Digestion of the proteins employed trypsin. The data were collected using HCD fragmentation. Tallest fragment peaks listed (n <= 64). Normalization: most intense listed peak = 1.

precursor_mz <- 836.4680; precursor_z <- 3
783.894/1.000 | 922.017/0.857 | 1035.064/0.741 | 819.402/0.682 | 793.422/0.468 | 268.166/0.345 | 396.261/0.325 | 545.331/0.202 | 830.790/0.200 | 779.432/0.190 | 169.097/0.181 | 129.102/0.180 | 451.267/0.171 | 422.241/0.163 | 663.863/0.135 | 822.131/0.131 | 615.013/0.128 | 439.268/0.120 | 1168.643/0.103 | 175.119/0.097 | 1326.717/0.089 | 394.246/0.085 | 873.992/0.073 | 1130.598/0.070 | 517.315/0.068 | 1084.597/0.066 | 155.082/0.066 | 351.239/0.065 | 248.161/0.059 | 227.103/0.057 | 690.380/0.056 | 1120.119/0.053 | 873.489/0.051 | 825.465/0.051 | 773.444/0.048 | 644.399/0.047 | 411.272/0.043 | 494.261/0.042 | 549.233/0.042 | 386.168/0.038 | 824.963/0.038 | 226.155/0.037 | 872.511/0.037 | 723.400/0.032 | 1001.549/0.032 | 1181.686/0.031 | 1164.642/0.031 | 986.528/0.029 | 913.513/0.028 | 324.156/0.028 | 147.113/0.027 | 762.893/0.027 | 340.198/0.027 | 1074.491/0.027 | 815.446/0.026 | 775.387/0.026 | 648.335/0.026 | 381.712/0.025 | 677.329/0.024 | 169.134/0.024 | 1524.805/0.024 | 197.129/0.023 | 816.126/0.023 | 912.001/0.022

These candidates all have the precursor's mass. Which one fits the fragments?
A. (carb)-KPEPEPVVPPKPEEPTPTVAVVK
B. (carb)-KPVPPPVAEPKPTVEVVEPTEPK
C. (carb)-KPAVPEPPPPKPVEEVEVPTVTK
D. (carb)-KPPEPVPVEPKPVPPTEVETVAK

Answer: C

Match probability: 95%
Runners-up: K(carb)PAVPEPPPPKPVEEVEVPTVTK (confidence 5%)
Assigned peaks (top candidate): y1-H2O 129.10; y1 147.11; int. PA 169.10; int. VP-CO 169.13; int. VP 197.13; int. PK 226.16; int. PE 227.10; y2 248.16; int. PAV 268.17; int. PEP 324.16; b3 340.20; b7++ 381.71; a4 411.27; b4-NH3 422.24; b4 439.27; int. PAVPE 494.26; int. PPPPK 517.32; y5 545.33; y6 644.40; b6-NH3 648.34; y12++ 663.86; y20+++ 723.40; y7 773.44; y22+++ 779.43; y15++ 824.96; y15++ isotope 825.47; p-NH3+++ 830.79; y8 872.51; y16++ 873.49; y16++ isotope 873.99; y17++ 922.02; y9 1001.55; y19++ 1035.06; y20++ 1084.60; y21++ 1120.12; y10 1130.60; b11-NH3 1164.64; y22++ 1168.64; y12 1326.72